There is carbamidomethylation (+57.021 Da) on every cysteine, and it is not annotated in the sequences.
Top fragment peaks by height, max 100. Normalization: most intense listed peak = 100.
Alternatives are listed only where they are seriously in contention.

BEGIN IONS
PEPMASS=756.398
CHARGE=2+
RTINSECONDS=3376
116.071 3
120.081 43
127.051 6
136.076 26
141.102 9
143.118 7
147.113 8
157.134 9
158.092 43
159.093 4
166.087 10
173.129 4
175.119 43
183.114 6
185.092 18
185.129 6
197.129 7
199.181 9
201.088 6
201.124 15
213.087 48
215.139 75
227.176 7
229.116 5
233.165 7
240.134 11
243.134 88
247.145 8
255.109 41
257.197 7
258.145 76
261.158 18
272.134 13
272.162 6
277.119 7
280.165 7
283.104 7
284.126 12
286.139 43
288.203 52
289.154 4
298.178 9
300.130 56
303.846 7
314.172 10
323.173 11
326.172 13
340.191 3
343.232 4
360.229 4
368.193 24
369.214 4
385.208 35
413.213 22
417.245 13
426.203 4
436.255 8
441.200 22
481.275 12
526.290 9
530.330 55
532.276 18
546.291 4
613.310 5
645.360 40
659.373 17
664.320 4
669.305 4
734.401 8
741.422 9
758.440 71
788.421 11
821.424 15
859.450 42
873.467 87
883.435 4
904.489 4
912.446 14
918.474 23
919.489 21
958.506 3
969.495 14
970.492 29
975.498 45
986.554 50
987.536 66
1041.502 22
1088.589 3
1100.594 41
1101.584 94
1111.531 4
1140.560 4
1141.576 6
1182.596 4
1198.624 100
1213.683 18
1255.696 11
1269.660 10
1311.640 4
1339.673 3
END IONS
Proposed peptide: LEAPDIDLDLELR, 99%
Formula: C66H110N16O24
Cleavages seen: 11 of 12
Neutral mass: 1510.781 Da
Residues whose order the peaks leave open: L1-E2
Ion assignments:
y1-NH3: 158.092
y1: 175.119
int(PD-CO): 185.092
int(EA): 201.088
int(DI-CO): 201.124
int(PD): 213.087
a2: 215.139
int(DI): 229.116
b2: 243.134
int(APD): 284.126
y2: 288.203
b3: 314.172
int(PDI): 326.172
y3: 417.245
int(PDID): 441.200
y4: 530.330
y5: 645.360
int(PDIDLD): 669.305
y6-NH3: 741.422
y6: 758.440
y7: 873.467
y8: 986.554
y9: 1101.584
y10: 1198.624
y11: 1269.660

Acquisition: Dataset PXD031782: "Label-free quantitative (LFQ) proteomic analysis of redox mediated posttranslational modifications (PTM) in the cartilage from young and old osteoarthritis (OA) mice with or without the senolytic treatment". Sample from Mus musculus. The study asks whether intra-articular senolytic treatment (UBX0101, a p53/MDM2 interaction inhibitor) changes oxidative post-translational modifications (advanced glycation and lipoxidation end products) and protein abundance in knee joint cartilage of young and aged mice with surgically induced osteoarthritis. Young (10 week) and aged (19 month) male mice received anterior cruciate ligament transection and then vehicle or UBX0101 injections, and cartilage proteins were analysed by label-free proteomics. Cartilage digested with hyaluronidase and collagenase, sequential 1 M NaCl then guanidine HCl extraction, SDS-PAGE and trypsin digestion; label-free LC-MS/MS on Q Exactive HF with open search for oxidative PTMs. Sample details: strain: C57BL/6; material: knee joint cartilage; health: osteoarthritis (anterior cruciate ligament transection). Digestion protease: trypsin. MS used: Q Exactive HF.